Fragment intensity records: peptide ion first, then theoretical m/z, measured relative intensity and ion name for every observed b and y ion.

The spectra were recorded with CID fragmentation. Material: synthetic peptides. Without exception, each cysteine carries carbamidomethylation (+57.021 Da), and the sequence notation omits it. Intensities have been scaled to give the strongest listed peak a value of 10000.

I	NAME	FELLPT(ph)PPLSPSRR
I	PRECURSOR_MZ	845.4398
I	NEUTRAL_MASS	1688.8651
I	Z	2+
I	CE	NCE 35
                m/z  relative abundance                 Ion
            277.118                1100                 b2+
            331.220                 100                 y2+
            390.202                2200                 b3+
            406.741                 300                y7++
            455.267                3501                y8++
            503.286                2600                 b4+
            515.305                 700                 y4+
            545.774                3799                y9++
            594.300                2900               y10++
            600.339                 200                 b5+
            602.337                1000                 y5+
            650.842                 800               y11++
            707.384                1000               y12++
            715.421                 800                 y6+
            758.384                 600               b13++
            771.906                 700               y13++
            781.353                2200                 b6+
            812.474                2800                 y7+
            878.406                 900                 b7+
            909.526               10000                 y8+
            975.459                 300                 b8+
           1088.543                 300                 b9+
           1090.541                 500                 y9+
           1187.593                1200                y10+
           1300.677                 200                y11+
           1359.660                 200                b12+
           1413.761                 200                y12+
           1515.761                 200                b13+
           1542.804                 500                y13+

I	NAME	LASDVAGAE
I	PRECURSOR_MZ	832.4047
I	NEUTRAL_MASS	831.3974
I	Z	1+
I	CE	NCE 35
                m/z  relative abundance                 Ion
            347.156                 400                 y4+
            387.187                 700                 b4+
            446.225                 700                 y5+
            486.256                2300                 b5+
            557.293                3301                 b6+
            561.251                 400                 y6+
            614.314                2600                 b7+
            648.284                1300                 y7+
            685.352               10000                 b8+
            719.321                 200                 y8+

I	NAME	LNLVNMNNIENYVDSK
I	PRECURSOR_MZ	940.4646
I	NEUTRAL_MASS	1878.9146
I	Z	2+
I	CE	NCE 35
                m/z  relative abundance                 Ion
            341.218                1600                 b3+
            349.172                1700                 y3+
            440.287                1100                 b4+
            448.240                1500                 y4+
            554.330                 400                 b5+
            611.304                1801                 y5+
            685.370                1000                 b6+
            720.825                 700               y12++
            725.346                3601                 y6+
            770.359                 700               y13++
            799.413                 700                 b7+
            826.901                2400               y14++
            854.389                5698                 y7+
            883.923                 400               y15++
            913.456                 900                 b8+
            967.473                1899                 y8+
           1026.540                1500                 b9+
           1081.516                2800                 y9+
           1155.583                1000                b10+
           1195.559                6401                y10+
           1269.626                 700                b11+
           1326.599                3701                y11+
           1432.689                1000                b12+
           1440.642               10000                y12+
           1531.757                1400                b13+
           1539.711                2000                y13+
           1646.784                1200                b14+
           1652.795                 400                y14+
           1733.816                 200                b15+

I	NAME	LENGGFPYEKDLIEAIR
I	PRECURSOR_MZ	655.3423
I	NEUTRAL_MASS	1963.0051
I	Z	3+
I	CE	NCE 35
                m/z  relative abundance                 Ion
            243.134                1801                 b2+
            244.645                 500                y4++
            288.203                 500                 y2+
            301.187                 200                y5++
            357.177                 400                 b3+
            357.729                 300                y6++
            359.240                 700                 y3+
            414.198                 300                 b4+
            415.243                 200                y7++
            471.220                 500                 b5+
            479.290                 200                y8++
            488.283                3101                 y4+
            543.811                 800                y9++
            568.275                 800               b10++
            601.367                3899                 y5+
            618.288                1100                 b6+
            625.343                 700               y10++
            673.869                 600               y11++
            682.330                1600               b12++
            714.451                 800                 y6+
            715.341                1000                 b7+
            738.872                 700               b13++
            747.404                 700               y12++
            775.914                 600               y13++
            803.393                 800               b14++
            804.425                2100               y14++
            829.478                1200                 y7+
            838.912                 500               b15++
            861.446               10000               y15++
            878.404                 300                 b8+
            895.454                 400               b16++
            925.968                 700               y16++
           1007.447                 100                 b9+
           1086.615                 200                 y9+
           1135.542                 200                b10+
           1363.653                 100                b12+

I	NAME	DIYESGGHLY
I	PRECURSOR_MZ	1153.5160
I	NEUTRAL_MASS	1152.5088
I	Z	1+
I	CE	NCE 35
                m/z  relative abundance                 Ion
            432.224                 600                 y3+
            489.246                 200                 y4+
            546.267                 500                 y5+
            633.299                1400                 y6+
            722.299                 600                 b7+
            762.342                 600                 y7+
            859.358                9102                 b8+
            925.405                1300                 y8+
            972.442               10000                 b9+
           1038.489                1300                 y9+

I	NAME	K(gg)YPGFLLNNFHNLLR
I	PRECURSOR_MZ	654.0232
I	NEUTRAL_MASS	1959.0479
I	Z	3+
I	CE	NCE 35
                m/z  relative abundance                 Ion
            406.208                1000                 b2+
            514.275                 100                y8++
            515.330                 200                 y4+
            729.404                 100               y12++
            777.931               10000               y13++
            799.457                 100                 y6+
            859.462                 100               y14++
           1027.543                 100                 y8+

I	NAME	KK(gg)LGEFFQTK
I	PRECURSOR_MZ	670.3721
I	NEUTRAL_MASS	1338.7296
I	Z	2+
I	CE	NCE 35
                m/z  relative abundance                 Ion
            248.160                 600                 y2+
            335.698                 800                b5++
            371.240                4399                 b2+
            376.219                 400                 y3+
            400.203                 200                y6++
            409.232                 300                b6++
            428.714                 300                y7++
            482.766                 200                b7++
            484.324                2100                 b3+
            485.256                 600                y8++
            523.287                1000                 y4+
            541.346                 600                 b4+
            546.795                 400                b8++
            597.319                1600                b9++
            606.325                 700                y9++
            799.398                 300                 y6+
            817.457                 700                 b6+
            856.420                3401                 y7+
            964.525                1000                 b7+
            969.504               10000                 y8+
           1092.584                1200                 b8+
           1193.631                 800                 b9+
           1211.642                 500                 y9+

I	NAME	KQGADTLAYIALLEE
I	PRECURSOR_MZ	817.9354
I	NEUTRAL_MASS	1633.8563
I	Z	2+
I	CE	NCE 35
                m/z  relative abundance                 Ion
            257.161                 200                 b2+
            277.103                1100                 y2+
            314.182                 200                 b3+
            385.219                 300                 b4+
            390.187                3000                 y3+
            500.246                 800                 b5+
            503.271                1700                 y4+
            531.285                 500               b10++
            566.803                2800               b11++
            574.308                4199                 y5+
            601.294                1801                 b6+
            623.346                9399               b12++
            679.888                6299               b13++
            687.392                7598                 y6+
            714.378                3501                 b7+
            744.409               10000               b14++
            785.415                5801                 b8+
            850.456                2400                 y7+
            921.493                1300                 y8+
            948.479                5698                 b9+
           1034.577                 500                 y9+
           1061.563                9102                b10+
           1132.600                5298                b11+
           1135.625                 200                y10+
           1245.684                7998                b12+
           1250.651                 100                y11+
           1358.768                7402                b13+
           1378.710                 300                y13+
           1487.810                 300                b14+
           1506.769                 100                y14+

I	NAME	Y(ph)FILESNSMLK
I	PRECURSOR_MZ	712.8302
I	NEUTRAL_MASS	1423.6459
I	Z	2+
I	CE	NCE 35
                m/z  relative abundance                 Ion
            260.197                 300                 y2+
            391.237                3401                 y3+
            478.269                 500                 y4+
            504.189                5698                 b3+
            517.781                 200                y9++
            591.315                 300               y10++
            592.312                1000                 y5+
            617.273                3401                 b4+
            679.344                6802                 y6+
            746.316                3101                 b5+
            808.387                8301                 y7+
            833.348                 300                 b6+
            921.471               10000                 y8+
            947.391                 400                 b7+
           1034.423                2900                 b8+
           1165.464                 500                 b9+
           1181.623                 100                y10+
           1278.548                1000                b10+

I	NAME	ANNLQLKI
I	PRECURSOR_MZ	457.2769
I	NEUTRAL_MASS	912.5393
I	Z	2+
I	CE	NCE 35
                m/z  relative abundance                 Ion
            132.102                 800                 y1+
            186.087                1200                 b2+
            260.197                3601                 y2+
            300.130                 700                 b3+
            307.715                 400                y5++
            364.737                 800                y6++
            373.281                2500                 y3+
            391.730               10000                b7++
            413.214                2800                 b4+
            421.758                1000                y7++
            501.340                1899                 y4+
            541.273                1899                 b5+
            614.424                1000                 y5+
            654.357                4099                 b6+
            728.466                3201                 y6+
            782.452                7202                 b7+
            842.509                 200                 y7+

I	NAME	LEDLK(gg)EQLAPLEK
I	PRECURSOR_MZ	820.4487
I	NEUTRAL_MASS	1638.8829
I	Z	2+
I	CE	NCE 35
                m/z  relative abundance                 Ion
            276.155                 300                 y2+
            358.161                 800                 b3+
            389.239                 300                 y3+
            471.245                 600                 b4+
            486.292               10000                 y4+
            557.329                3799                 y5+
            585.330                 300                y9++
            641.872                1200               y10++
            670.413                1300                 y6+
            699.385                2300               y11++
            713.383                1700                 b5+
            747.396                 200               b12++
            763.907                2700               y12++
            798.472                1400                 y7+
            842.425                 700                 b6+
            927.515                3701                 y8+
            970.484                 700                 b7+
           1083.568                2700                 b8+
           1154.605                7798                 b9+
           1169.652                1500                 y9+
           1251.658                 200                b10+
           1282.737                 200                y10+
           1364.742                 400                b11+
           1397.763                 200                y11+
           1493.785                 800                b12+

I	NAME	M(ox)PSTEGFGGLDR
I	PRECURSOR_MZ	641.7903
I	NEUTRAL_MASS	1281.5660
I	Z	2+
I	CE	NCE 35
                m/z  relative abundance                 Ion
            245.095                2964                 b2+
            290.146                 741                 y2+
            332.127                 741                 b3+
            403.230                 370                 y3+
            425.706                 741                y8++
            433.175                 741                 b4+
            460.251                2593                 y4+
            476.230                 741                y9++
            517.273               10000                 y5+
            519.746                1111               y10++
            562.218                2593                 b5+
            568.273                2593               y11++
            619.239                2593                 b6+
            664.341                1852                 y6+
            721.363                7778                 y7+
            766.308                1111                 b7+
            823.329                 741                 b8+
            850.405                4443                 y8+
            951.453                5186                 y9+
            993.435                 370                b10+
           1038.485                6294                y10+
           1108.462                1111                b11+
           1135.538                1852                y11+

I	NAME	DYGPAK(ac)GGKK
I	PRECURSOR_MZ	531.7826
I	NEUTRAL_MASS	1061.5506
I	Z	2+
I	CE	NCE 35
                m/z  relative abundance                 Ion
            279.098                 600                 b2+
            336.119                 300                 b3+
            364.227                1100                y7++
            389.251                1000                 y4+
            392.737                4600                y8++
            458.730                 100                b9++
            474.269               10000                y9++
            504.209                 200                 b5+
            559.356                 500                 y5+
            630.393                 200                 y6+
            674.314                 500                 b6+
            727.446                1300                 y7+
            731.336                 100                 b7+
            784.468                2300                 y8+
            916.452                 300                 b9+